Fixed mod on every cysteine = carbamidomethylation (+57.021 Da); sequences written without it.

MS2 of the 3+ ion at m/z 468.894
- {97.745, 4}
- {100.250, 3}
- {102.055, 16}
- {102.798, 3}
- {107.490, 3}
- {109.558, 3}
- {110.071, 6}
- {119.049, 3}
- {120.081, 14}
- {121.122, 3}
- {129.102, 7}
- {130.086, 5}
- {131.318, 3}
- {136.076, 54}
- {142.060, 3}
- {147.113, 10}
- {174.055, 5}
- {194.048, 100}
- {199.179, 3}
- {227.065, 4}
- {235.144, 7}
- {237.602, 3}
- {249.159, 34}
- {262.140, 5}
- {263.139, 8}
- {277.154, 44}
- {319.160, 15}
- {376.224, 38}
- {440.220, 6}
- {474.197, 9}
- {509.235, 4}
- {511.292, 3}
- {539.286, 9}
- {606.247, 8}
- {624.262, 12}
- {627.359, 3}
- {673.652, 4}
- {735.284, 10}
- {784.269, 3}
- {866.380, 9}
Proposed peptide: YIVYLEDW[Trp->Kynurenin]GDK
Certainty: probable
Could also be: nothing close
Elemental formula: C66H93N13O21
Calculated monoisotopic mass: 1403.6609 Da
Share of listed intensity explained: 60%
Backbone bonds with an ion: 8 of 10
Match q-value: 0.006
Fragment annotation:
mz,ion
147.11,y_1
262.14,y_2
319.16,y_3
509.24,y_4
624.26,y_5
866.38,y_7
277.15,b_2
376.22,b_3
539.29,b_4
129.10,y_1-H2O
130.09,y_1-NH3
606.25,y_5-H2O
249.16,a_2
511.29,a_4
235.14,internal-VY-CO
263.14,internal-VY
102.06,immonium E
136.08,immonium Y

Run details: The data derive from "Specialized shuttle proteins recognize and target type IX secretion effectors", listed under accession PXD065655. Origin (species): Flavobacterium johnsoniae. Sample conditions: strain: CJ1827 (streptomycin-resistant derivative of ATCC 17061); material: cell lysate; medium: Casitone Yeast Extract (CYE); extract: anti-GFP co-immunoprecipitation after DSSO cross-linking. Proteins were cut into peptides with trypsin. Acquired on Q Exactive Plus. The peak lists were processed by MaxQuant, which moves fragments of known charge to their 1+ m/z.